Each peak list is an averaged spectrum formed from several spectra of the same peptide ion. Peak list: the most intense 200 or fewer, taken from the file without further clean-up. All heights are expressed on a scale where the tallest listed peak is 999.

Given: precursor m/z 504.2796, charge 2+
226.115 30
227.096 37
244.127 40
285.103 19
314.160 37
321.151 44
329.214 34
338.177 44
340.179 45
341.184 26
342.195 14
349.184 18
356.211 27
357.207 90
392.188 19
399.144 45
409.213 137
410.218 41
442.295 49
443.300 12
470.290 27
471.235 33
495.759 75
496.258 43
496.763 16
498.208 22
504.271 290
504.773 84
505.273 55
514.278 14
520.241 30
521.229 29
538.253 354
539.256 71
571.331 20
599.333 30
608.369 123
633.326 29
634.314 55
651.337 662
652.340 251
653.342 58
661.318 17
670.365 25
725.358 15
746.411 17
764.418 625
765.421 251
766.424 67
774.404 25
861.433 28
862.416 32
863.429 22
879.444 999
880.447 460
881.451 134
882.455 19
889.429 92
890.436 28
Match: KDILEAYR (confidence 0.99)
Modifications: none
Theoretical neutral mass: 1006.5447 Da
Bond coverage: 6 of 7
Order not shown by the fragments: Y7-R8
Matched peaks: y(2) = 338.177, y(3) = 409.213, y(4) = 538.253, y(5) = 651.337, y(6) = 764.418, y(7) = 879.444, b(2) = 244.127, b(3) = 357.207, b(4) = 470.290, b(5) = 599.333, b(6) = 670.365, y(2)-NH3 = 321.151, y(3)-NH3 = 392.188, y(4)-H2O = 520.241, y(4)-NH3 = 521.229, y(5)-H2O = 633.326, y(5)-NH3 = 634.314, y(6)-H2O = 746.411, y(7)-H2O = 861.433, y(7)-NH3 = 862.416, b(2)-H2O = 226.115, b(3)-NH3 = 340.179, a(3) = 329.214, a(4) = 442.295, a(5) = 571.331, precursor-NH3++ = 495.759, precursor++ = 504.271, DIL internal = 342.195, ILE internal = 356.211, DILE internal = 471.235, y(3) M+1 = 410.218, a(4) M+1 = 443.300, precursor-NH3++ M+1 = 496.258, precursor-NH3++ M+2 = 496.763, precursor++ M+1 = 504.773, precursor++ M+2 = 505.273, y(4) M+1 = 539.256, y(5) M+1 = 652.340, y(5) M+2 = 653.342, y(6) M+1 = 765.421, y(6) M+2 = 766.424, y(7)-NH3 M+1 = 863.429, y(7) M+1 = 880.447, y(7) M+2 = 881.451, y(7) M+3 = 882.455

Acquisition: Species: Zea mays. Note that fragmentation was by CID.